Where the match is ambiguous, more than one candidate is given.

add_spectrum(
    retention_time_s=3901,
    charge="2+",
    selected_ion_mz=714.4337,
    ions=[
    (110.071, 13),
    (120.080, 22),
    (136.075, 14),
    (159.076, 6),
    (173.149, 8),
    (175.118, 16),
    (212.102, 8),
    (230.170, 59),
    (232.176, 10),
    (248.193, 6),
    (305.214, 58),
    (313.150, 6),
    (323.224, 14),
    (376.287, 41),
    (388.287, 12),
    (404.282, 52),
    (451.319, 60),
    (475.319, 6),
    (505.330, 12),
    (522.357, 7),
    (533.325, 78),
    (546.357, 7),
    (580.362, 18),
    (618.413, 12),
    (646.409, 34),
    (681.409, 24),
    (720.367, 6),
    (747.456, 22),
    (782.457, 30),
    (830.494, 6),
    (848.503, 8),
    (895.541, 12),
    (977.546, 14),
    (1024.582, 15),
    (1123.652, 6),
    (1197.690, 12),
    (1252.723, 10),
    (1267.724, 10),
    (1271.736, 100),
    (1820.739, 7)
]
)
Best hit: [TMTpro]-VEITTEK[TMTpro] (prob. 85%); [TMTpro]-VELTTEK[TMTpro] (prob. 15%)
Mass alone cannot separate the I and L versions.
Precursor error: +0.0 ppm
Measured neutral mass: 1426.853 Da
Order not shown by the fragments: none
Labelled peaks under the best match: 451.32 y1, 580.36 y2, 681.41 y3, 782.46 y4, 895.54 y5, 1024.58 y6, 404.28 b1, 533.33 b2, 646.41 b3, 747.46 b4, 848.50 b5, 977.55 b6, 830.49 b5-18, 376.29 a1, 505.33 a2, 618.41 a3, 305.21 tag ion

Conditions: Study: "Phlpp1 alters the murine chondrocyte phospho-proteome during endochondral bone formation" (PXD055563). The sample originates from Mus musculus. Experimental condition: material: chondrocytes; extract: total protein (unenriched); fraction: 03. The peptides come from proteins digested with trypsin. MS/MS acquired on Orbitrap Fusion Lumos.